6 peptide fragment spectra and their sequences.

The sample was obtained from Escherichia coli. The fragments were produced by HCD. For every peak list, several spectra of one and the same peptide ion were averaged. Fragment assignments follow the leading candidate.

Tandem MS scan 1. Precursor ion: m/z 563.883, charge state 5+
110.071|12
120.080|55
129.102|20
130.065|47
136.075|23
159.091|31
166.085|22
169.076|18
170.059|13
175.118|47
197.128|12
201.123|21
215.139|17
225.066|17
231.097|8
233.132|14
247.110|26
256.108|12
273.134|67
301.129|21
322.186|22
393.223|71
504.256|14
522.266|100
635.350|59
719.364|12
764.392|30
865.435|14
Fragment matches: [(175.12, "y1 +R"), (322.19, "y2 +F"), (393.22, "y3 +A"), (522.27, "y4 +E"), (635.35, "y5 +L"), (764.39, "y6 +E"), (865.44, "y7 +T"), (719.36, "y12^2"), (301.13, "b2 +NW"), (504.26, "y4-H2O"), (273.13, "a2"), (197.13, "IT-H2O internal"), (201.12, "VT internal"), (215.14, "IT internal"), (231.10, "TE internal"), (247.11, "VM[+15.9949] internal"), (110.07, "immonium H"), (120.08, "immonium F"), (159.09, "immonium W")]
Match: NWVM[+15.9949]IPHVTHFDKTDITELEAFR
Reliability: fairly confident

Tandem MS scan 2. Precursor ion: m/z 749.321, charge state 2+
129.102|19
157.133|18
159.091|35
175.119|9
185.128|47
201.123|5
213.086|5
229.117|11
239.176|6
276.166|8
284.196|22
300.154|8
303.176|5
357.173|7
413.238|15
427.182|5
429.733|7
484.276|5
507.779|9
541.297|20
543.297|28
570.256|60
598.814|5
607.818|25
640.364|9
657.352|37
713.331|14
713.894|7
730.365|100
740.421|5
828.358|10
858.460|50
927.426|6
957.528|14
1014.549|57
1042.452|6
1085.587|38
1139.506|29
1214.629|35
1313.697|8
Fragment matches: [(175.12, "y1 +R"), (276.17, "y2 +T"), (713.33, "y6"), (357.17, "y6^2"), (828.36, "y7 +D"), (927.43, "y8 +V"), (1042.45, "y9 +D"), (1139.51, "y10 +P"), (570.26, "y10^2"), (427.18, "PDVD internal"), (159.09, "immonium W")]
Match: N[+0.9840]GWPDVDHNGETR
Reliability: confident

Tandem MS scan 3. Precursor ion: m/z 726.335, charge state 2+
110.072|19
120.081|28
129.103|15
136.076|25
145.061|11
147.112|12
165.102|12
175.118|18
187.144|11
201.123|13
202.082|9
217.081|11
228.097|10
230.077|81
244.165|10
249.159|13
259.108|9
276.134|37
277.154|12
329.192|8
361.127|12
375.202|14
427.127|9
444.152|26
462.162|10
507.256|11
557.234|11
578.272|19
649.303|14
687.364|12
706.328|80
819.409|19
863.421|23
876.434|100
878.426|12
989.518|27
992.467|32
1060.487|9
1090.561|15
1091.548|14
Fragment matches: [(175.12, "y1 +R"), (578.27, "y5"), (649.30, "y6 +A"), (706.33, "y7 +G"), (819.41, "y8 +I"), (876.43, "y9 +G"), (989.52, "y10 +I"), (1090.56, "y11 +T"), (1091.55, "y11 M+1")]
Match: N[+0.9840]N[+0.9840]MTIGIGAGQMSR
Reliability: confident

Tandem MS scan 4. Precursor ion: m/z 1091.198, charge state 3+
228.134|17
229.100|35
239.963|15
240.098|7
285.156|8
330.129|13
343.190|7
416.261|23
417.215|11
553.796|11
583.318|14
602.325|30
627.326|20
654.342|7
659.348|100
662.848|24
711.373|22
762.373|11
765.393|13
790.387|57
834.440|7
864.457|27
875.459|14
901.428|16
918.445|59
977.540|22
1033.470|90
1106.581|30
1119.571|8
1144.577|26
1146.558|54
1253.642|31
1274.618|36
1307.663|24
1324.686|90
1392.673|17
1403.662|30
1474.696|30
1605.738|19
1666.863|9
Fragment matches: [(416.26, "y3 +QLR"), (602.33, "y5 +GE"), (659.35, "y6 +G"), (790.39, "y7 +M"), (918.45, "y8 +Q"), (1033.47, "y9 +D"), (1146.56, "y10 +L"), (228.13, "b2 +NL"), (285.16, "b3 +G"), (765.39, "b7"), (864.46, "b8 +V"), (977.54, "b9 +I"), (1106.58, "b10 +E"), (553.80, "b10^2"), (1253.64, "b11 +F"), (627.33, "b11^2"), (1324.69, "b12 +A"), (662.85, "b12^2"), (711.37, "b13^2 +P"), (1307.66, "b12-NH3"), (229.10, "PM internal"), (330.13, "AEQ[+0.9840] internal")]
Match: NLGIETHVIEFAPMLMAEQ[+0.9840]LDQMGGEQLR
Reliability: confident

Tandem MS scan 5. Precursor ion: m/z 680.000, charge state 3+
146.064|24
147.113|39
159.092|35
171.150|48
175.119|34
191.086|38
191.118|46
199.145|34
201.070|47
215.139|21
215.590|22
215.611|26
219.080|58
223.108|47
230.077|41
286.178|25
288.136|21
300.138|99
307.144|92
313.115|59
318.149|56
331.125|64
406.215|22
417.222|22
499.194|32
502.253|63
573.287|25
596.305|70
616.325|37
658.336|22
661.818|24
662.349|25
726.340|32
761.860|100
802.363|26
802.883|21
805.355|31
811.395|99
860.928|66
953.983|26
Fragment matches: [(661.82, "y11^2"), (726.34, "y12^2 +E"), (761.86, "y13^2 +A"), (811.40, "y14^2 +V"), (860.93, "y15^2 +V"), (953.98, "y17^2 +SV"), (219.08, "b2 +MS"), (318.15, "b3 +V"), (417.22, "b4 +V"), (802.88, "y14-NH3^2"), (201.07, "b2-H2O"), (300.14, "b3-H2O"), (191.09, "a2"), (171.15, "VV-CO internal"), (199.15, "VV internal"), (286.18, "SVV internal")]
Match: MSVVVAENTEHHQLVC[+57.0215]KG
Reliability: fairly confident

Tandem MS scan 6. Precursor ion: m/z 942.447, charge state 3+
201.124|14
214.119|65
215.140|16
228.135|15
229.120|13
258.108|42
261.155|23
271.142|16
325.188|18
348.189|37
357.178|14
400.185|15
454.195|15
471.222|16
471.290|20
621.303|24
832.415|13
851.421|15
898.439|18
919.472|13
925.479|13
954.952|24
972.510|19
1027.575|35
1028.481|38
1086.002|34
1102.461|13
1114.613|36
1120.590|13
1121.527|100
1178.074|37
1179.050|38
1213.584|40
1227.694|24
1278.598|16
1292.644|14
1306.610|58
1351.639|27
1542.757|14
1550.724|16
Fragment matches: [(261.16, "y3 +GGK"), (348.19, "y4 +S"), (621.30, "y6 +C[+57.0215]L"), (851.42, "y8 +MV"), (1120.59, "y10 +RI"), (1292.64, "y12 +GD"), (1550.72, "y14 +EE"), (832.42, "y15^2 +I"), (954.95, "y17^2 +NM"), (1028.48, "y18^2 +F"), (1086.00, "y19^2 +D"), (1121.53, "y20^2 +A"), (1178.07, "y21^2 +I"), (1213.58, "y22^2 +A"), (1306.61, "y24^2 +GE"), (214.12, "b2 +NV"), (271.14, "b3 +G"), (400.19, "b4 +E"), (471.22, "b5 +A"), (454.20, "b5-NH3"), (201.12, "LS internal"), (258.11, "GEA internal"), (357.18, "VGEA internal")]
Match: NVGEAIADFNMIEEGDRIMVC[+57.0215]LSGGK
Reliability: confident